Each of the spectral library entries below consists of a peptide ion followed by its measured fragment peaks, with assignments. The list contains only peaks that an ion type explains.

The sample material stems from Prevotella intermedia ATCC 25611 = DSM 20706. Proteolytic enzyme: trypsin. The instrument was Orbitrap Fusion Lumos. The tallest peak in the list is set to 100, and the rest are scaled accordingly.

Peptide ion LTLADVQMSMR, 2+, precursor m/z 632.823
157.134 7 internal LA-CO
175.119 6 y1
185.129 8 internal LA
187.144 44 a2
197.129 24 b2-H2O
215.139 38 b2
268.166 1 internal TLA-H2O
286.140 2 internal ADV
286.177 6 internal TLA
300.156 12 internal LAD
306.160 3 y2
310.213 30 b3-H2O
328.224 4 b3
343.162 2 internal DVQ
371.266 2 a4
393.192 10 y3
399.225 2 internal LADV
399.261 2 b4
401.204 3 internal TLAD
496.278 2 b5-H2O
507.206 1 y4-NH3
514.288 3 b5
524.233 18 y4
525.758 1 y9^2+
595.347 2 b6-H2O
635.266 4 y5-NH3
652.292 42 y5
734.337 1 y6-NH3
751.360 45 y6
848.381 1 y7-H2O
849.362 2 y7-NH3
866.386 79 y7
919.417 1 y8-H2O
920.401 2 y8-NH3
937.424 100 y8
1032.495 1 y9-H2O
1050.508 68 y9
1133.544 2 y10-H2O
1151.555 17 y10
Conf.: 0.99

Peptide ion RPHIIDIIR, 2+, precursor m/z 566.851
86.096 7 imm L/I
110.071 4 imm H
112.087 5 imm R-NH3
157.109 21 y1-H2O
158.092 4 y1-NH3
175.119 45 y1
235.119 4 internal PH
237.135 3 b2-NH3
254.162 10 b2
271.177 7 y2-NH3
288.204 4 y2
366.712 9 b6^2+
401.288 65 y3
423.254 3 b7^2+
440.275 9 y7^2+
488.802 9 y8^2+
516.315 3 y4
557.847 66 prec-H2O^2+
558.342 100 prec-NH3^2+
617.390 4 b5
629.398 6 y5
714.405 7 b6-H2O
715.392 10 b6-NH3
732.416 65 b6
742.483 8 y6
828.477 4 b7-NH3
845.499 19 b7
879.541 12 y7
930.590 7 a8
941.561 4 b8-NH3
958.583 18 b8
976.594 33 y8
Conf.: 0.99

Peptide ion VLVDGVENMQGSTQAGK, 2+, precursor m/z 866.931
129.102 12 y1-H2O
185.165 69 a2
204.134 20 y2
213.160 100 b2
272.125 33 internal VDG
275.172 25 y3
328.187 12 internal LVD
371.193 21 internal VDGV
385.209 21 internal LVDG
386.206 7 y4-NH3
403.230 11 y4
427.256 10 b4
466.266 9 b5-H2O
484.277 22 b5
504.278 19 y5
591.310 13 y6
648.331 61 y7
758.375 8 y8-H2O
759.365 19 y8-NH3
776.389 14 y8
907.430 27 y9
1021.474 39 y10
1132.505 10 y11-H2O
1133.495 11 y11-NH3
1150.515 61 y11
1249.580 7 y12
1306.605 32 y13
1404.615 8 y14-NH3
1421.629 42 y14
1520.699 19 y15
Conf.: 0.99

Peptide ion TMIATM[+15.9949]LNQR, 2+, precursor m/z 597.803
86.096 48 imm L/I
175.119 28 y1
205.101 100 a2
233.096 99 b2
346.180 29 b3
417.219 19 b4
613.339 13 y5-CH4SO
677.342 19 y5
714.392 28 y6-CH4SO
778.387 42 b7
785.427 62 y7-CH4SO
849.425 88 y7
898.510 51 y8-CH4SO
962.509 61 y8
Conf.: 0.99

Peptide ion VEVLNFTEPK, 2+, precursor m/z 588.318
86.096 4 imm L/I
102.055 4 imm E
129.102 3 y1-H2O
130.086 1 y1-NH3
147.113 4 y1
185.165 9 internal VL-CO
201.124 64 a2
211.108 2 b2-H2O
213.160 5 internal VL
226.155 6 y2-H2O
228.135 4 internal LN
229.119 100 b2
234.124 2 internal NF-CO
244.166 39 y2
262.119 5 internal NF
327.203 4 internal VLN
328.187 19 b3
342.203 2 internal EVL
345.156 5 internal NFT-H2O
355.198 10 y3-H2O
360.156 1 internal FTE-H2O
363.167 1 internal NFT
373.209 5 y3
375.204 2 internal LNF
378.166 1 internal FTE
456.246 2 y4-H2O
474.258 10 y4
492.210 2 internal NFTE
603.315 2 y5-H2O
621.326 12 y5
718.343 4 y6-NH3
735.369 30 y6
831.431 1 y7-NH3
848.453 31 y7
929.509 1 y8-H2O
947.521 32 y8
948.524 32 y8 iso1
1058.552 2 y9-H2O
1059.554 2 y9-H2O iso1
1076.564 8 y9
1077.567 10 y9 iso1
Conf.: 0.99

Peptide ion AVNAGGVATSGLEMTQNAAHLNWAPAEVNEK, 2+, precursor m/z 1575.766
285.156 12 b3
298.140 6 internal PAE
300.130 3 internal NAGG
328.198 3 a4
356.193 7 b4
373.172 4 y3-NH3
390.198 21 y3
397.208 5 internal PAEV
453.209 12 b6-NH3
470.236 14 b6
489.267 15 y4
511.251 3 internal PAEVN
541.310 6 a7
552.278 10 b7-NH3
569.304 9 b7
600.299 3 y5-H2O
618.309 10 y5
623.316 5 b8-NH3
640.293 7 internal PAEVNE
640.343 6 b8
689.346 4 y6
723.379 3 b9-H2O
741.389 4 b9
768.387 5 y7-H2O
769.376 8 y7-NH3
786.399 100 y7
810.410 3 b10-H2O
828.420 3 b10
839.424 2 y8-H2O
857.436 32 y8
867.424 3 b11-H2O
1043.514 11 y9
1127.565 3 b13
1140.528 3 y10-NH3
1157.556 18 y10
1256.098 5 y23^2+
1270.640 12 y11
1291.618 6 y24^2+
1369.654 3 y26^2+
1407.699 16 y12
1433.693 4 y28^2+
1478.738 7 y13
1490.716 4 y29^2+
1549.770 7 y14
1566.759 5 prec-H2O^2+
1567.257 10 prec-NH3^2+
1663.814 6 y15
1880.890 3 b20
1892.918 5 y17
1993.969 4 b21
Conf.: 0.99